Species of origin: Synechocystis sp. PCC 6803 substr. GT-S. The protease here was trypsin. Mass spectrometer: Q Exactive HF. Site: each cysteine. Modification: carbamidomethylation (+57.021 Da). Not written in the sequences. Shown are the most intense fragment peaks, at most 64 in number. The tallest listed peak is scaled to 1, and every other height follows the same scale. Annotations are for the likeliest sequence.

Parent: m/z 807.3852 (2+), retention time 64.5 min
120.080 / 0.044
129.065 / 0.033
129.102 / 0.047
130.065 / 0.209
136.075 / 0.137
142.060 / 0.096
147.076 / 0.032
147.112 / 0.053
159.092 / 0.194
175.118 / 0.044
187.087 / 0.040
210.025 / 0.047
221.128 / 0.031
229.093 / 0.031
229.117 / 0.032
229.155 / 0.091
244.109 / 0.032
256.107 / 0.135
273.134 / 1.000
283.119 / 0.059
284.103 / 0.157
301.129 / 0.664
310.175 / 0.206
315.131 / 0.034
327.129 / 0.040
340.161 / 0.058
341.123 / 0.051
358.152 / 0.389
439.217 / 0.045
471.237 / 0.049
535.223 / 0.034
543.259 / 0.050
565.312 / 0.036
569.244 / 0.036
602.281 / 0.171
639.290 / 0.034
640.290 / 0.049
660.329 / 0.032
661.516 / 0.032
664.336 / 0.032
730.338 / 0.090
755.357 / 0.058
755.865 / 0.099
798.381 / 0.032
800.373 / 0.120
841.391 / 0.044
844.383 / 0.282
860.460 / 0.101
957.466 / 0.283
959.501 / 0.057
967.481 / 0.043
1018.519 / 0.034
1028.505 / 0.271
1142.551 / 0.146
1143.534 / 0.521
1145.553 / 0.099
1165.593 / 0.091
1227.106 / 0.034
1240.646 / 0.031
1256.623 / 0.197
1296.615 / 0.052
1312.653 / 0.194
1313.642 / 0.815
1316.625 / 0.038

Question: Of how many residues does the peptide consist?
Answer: The peptide is 13 residues long.

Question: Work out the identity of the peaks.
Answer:
  129.102 y1-H2O+
  136.075 immonium Y
  147.112 y1+
  159.092 immonium W
  229.117 LN[Deamidated] internal
  244.109 WG internal
  273.134 a2+
  283.119 b2-H2O+
  284.103 b2-NH3+
  301.129 b2+
  310.175 y2+
  341.123 b3-NH3+
  358.152 b3+
  439.217 y3+
  471.237 b4+
  602.281 y4+
  639.290 b6-H2O+
  730.338 y5+
  798.381 precursor-H2O++
  844.383 y6+
  957.466 y7+
  1028.505 y8+
  1143.534 y9+
  1256.623 y10+
  1296.615 y11-NH3+
  1313.642 y11+

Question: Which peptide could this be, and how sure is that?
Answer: NWGLN[Deamidated]ALNQYEYK (confidence 0.99)